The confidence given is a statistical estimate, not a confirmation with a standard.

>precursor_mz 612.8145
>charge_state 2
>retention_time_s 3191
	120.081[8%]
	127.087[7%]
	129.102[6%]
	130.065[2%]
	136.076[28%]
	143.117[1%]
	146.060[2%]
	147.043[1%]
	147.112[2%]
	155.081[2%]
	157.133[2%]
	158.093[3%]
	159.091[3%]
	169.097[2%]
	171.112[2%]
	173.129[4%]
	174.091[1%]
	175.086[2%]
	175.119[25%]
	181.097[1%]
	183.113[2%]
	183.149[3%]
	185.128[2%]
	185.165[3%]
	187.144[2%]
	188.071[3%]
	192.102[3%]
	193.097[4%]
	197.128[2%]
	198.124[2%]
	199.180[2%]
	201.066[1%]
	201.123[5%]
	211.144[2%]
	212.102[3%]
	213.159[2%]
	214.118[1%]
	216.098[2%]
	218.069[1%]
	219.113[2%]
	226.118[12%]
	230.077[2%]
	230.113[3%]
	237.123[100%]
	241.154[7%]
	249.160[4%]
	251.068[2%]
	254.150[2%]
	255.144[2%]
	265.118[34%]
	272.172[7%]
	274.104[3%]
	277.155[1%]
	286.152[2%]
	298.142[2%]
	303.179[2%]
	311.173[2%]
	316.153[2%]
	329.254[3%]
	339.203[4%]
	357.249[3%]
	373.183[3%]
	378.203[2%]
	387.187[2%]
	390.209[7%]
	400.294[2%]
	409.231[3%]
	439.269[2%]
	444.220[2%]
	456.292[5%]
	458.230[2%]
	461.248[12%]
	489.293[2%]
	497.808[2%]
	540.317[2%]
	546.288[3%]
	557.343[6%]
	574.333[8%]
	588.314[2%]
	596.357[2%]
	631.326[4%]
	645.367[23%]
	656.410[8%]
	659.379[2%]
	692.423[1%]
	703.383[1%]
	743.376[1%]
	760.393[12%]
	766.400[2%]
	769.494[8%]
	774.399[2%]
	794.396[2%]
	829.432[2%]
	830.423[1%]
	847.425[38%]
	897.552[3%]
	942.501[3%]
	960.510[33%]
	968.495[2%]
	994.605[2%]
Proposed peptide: TYLSDALASQR
Posterior probability: 99%
Modified residues: none
Molecular formula: C52H85N15O19
Matched intensity: 65%
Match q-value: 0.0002
Source protein: ubiquitinyl hydrolase 1 (PTSG_07883, F2UGL5)
Taxon: Salpingoeca rosetta
Precursor neutral mass: 1223.614 Da
Order taken from the database: T1-Y2
Fragment matches: {"y(1)": 175.119, "y(2)": 303.179, "y(3)": 390.209, "y(4)": 461.248, "y(5)": 574.333, "y(6)": 645.367, "y(7)": 760.393, "y(8)": 847.425, "y(9)": 960.510, "b(2)": 265.118, "b(3)": 378.203, "y(1)-NH3": 158.093, "y(2)-NH3": 286.152, "y(3)-NH3": 373.183, "y(4)-NH3": 444.220, "y(9)-H2O": 942.501, "a(2)": 237.123, "AL-CO internal": 157.133, "LS-CO internal": 173.129, "LS-H2O internal": 183.113, "AL internal": 185.128, "LS internal": 201.123, "SQ internal": 216.098, "YL-CO internal": 249.160, "SDA internal": 274.104, "YL internal": 277.155, "LSD-H2O internal": 298.142, "LSD internal": 316.153, "LSDA internal": 387.187, "imm. Y": 136.076}

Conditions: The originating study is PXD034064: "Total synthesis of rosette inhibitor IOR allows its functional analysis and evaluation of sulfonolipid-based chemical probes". Digestion: trypsin.